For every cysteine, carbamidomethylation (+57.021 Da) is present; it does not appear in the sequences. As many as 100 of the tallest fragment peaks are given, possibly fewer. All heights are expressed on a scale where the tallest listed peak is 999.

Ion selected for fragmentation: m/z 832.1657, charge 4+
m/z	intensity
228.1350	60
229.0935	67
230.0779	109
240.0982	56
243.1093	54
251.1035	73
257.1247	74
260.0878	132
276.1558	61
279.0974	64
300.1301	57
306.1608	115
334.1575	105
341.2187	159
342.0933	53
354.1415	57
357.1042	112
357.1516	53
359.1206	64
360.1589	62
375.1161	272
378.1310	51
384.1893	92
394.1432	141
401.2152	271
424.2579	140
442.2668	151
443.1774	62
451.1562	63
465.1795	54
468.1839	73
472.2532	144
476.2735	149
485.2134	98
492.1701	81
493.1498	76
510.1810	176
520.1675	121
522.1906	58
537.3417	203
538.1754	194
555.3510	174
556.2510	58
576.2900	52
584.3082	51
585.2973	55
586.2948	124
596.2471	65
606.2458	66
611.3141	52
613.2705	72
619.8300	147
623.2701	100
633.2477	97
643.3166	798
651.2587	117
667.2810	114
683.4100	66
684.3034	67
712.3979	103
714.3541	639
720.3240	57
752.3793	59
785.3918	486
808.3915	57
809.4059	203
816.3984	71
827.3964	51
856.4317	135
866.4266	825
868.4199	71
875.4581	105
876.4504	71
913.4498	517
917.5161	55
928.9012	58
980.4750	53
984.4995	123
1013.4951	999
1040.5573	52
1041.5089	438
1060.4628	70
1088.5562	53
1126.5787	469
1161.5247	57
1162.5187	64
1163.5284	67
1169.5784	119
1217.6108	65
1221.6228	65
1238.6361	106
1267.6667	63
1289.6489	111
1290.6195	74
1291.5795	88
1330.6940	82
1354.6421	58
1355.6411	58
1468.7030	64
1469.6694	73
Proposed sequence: LVQTIQNNQQAFMDLLNGGAQGAGAAAGNAPER
Certainty: very strong, 99%
Close rivals: none close
Monoisotopic mass: 3324.6269 Da; Precursor error: +2.0 ppm; Cleavages seen: 16 of 32; Precursor neutral mass: 3324.634 Da; Residues whose order the peaks leave open: L1-Q3, N7-L16, G18-A20, G22-A23, P31-R33
Annotated peaks: 401.2152 -> y(3) | 472.2532 -> y(4) | 586.2948 -> y(5) | 643.3166 -> y(6) | 714.3541 -> y(7) | 785.3918 -> y(8) | 856.4317 -> y(9) | 913.4498 -> y(10) | 1041.5089 -> y(12) | 1169.5784 -> y(13) | 1354.6421 -> y(16) | 1468.7030 -> y(17) | 341.2187 -> b(3) | 442.2668 -> b(4) | 555.3510 -> b(5) | 683.4100 -> b(6) | 384.1893 -> y(3)-NH3 | 424.2579 -> b(4)-H2O | 537.3417 -> b(5)-H2O | 1221.6228 -> b(11)-NH3 | 229.0935 -> internal NGG | 243.1093 -> internal AGN | 257.1247 -> internal GAQ | 300.1301 -> internal NGGA | 357.1516 -> internal QNN | 360.1589 -> internal MDL | 394.1432 -> internal FMD | 465.1795 -> internal AFMD | 485.2134 -> internal QNNQ | 1355.6411 -> y(16) iso1
Probably mixed in: SGDDYLFGGFESLEK/2 at m/z 832.38, with 260.0878 -> b(3) | 276.1558 -> y(2) | 375.1161 -> b(4) | 476.2735 -> y(4) | 538.1754 -> b(5) | 651.2587 -> b(6) | 752.3793 -> y(6) | 809.4059 -> y(7) | 866.4266 -> y(8) | 1013.4951 -> y(9) | 1126.5787 -> y(10) | 1289.6489 -> y(11)

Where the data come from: The protease here was trypsin. The method of fragmentation was HCD.